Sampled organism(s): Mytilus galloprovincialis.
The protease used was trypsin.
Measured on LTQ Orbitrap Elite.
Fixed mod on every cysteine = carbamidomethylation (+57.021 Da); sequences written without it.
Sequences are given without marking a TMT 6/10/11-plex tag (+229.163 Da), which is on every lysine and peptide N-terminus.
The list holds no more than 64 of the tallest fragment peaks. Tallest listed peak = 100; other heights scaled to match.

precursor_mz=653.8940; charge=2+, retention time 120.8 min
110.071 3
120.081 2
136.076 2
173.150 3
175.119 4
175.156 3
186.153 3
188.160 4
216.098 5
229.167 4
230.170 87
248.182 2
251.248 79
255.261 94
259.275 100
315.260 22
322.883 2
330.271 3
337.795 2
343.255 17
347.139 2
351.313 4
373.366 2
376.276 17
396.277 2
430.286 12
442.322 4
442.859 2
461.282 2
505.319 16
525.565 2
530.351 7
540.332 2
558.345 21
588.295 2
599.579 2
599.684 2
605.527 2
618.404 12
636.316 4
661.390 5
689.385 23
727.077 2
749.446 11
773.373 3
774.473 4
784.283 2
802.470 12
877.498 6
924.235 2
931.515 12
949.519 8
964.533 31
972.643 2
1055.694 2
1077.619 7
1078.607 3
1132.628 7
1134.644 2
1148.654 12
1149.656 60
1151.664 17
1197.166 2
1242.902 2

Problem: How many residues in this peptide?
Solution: Its length is 7 residues.

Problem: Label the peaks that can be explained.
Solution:
whole tag 230.17
a1 315.26
b1 343.26
internal SQM 347.14
y1 376.28
b2 430.29
y2 505.32
a3 530.35
b3-H2O 540.33
b3 558.35
y3 618.40
a4 661.39
b4 689.39
y4 749.45
a5 774.47
b5 802.47
y5 877.50
b6 931.52
y6 964.53

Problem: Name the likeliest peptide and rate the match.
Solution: ISQMLEK
Probability: 99%